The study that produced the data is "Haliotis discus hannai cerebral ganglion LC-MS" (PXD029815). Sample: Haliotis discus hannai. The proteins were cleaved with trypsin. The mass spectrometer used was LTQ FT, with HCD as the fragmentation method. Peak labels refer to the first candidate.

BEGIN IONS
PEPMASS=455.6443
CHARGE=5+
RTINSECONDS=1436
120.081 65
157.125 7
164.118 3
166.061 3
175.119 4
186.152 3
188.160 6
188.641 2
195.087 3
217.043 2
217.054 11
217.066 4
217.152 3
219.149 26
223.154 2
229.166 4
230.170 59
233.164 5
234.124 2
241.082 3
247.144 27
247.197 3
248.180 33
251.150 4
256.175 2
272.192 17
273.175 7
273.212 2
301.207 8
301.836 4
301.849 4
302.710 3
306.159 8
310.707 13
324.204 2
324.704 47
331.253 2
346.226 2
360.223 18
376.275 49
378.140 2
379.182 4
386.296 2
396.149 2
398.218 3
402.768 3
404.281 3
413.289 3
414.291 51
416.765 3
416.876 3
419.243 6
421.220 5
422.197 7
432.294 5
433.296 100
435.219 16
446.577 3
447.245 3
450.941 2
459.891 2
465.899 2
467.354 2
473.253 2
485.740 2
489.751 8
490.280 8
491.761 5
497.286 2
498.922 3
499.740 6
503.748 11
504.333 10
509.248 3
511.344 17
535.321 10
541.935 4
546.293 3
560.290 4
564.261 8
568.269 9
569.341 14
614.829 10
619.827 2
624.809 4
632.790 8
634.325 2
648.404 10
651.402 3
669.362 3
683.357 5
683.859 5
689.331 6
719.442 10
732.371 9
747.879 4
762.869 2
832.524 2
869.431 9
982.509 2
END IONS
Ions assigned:
- 376.275: y1
- 188.641: y1 2+
- 433.296: y2
- 217.152: y2 2+
- 504.333: y3
- 651.402: y4
- 614.829: b10 2+
- 683.357: b11 2+
- 747.879: b12 2+
- 498.922: b12 3+
- 541.935: b13 3+
- 378.140: int HEE-H2O
- 396.149: int HEE
- 398.218: int FIH
- 120.081: F immonium
- 230.170: whole tag
- 683.859: b11 2+ isotope
Top candidate: (+229.16)-VFIHGTGATDHEEFAGK(+229.16) 90%
Modified residues: a TMT 6/10/11-plex tag on the N-terminus and a TMT 6/10/11-plex tag on K17
Formula: C97[13C]8H158N24[15N]2O30
Error: +0.2 ppm
Bond coverage: 7 of 16
Protein match: Hemocyanin type 1 (A0A7R6RYX0)
Measured neutral mass: 2273.185 Da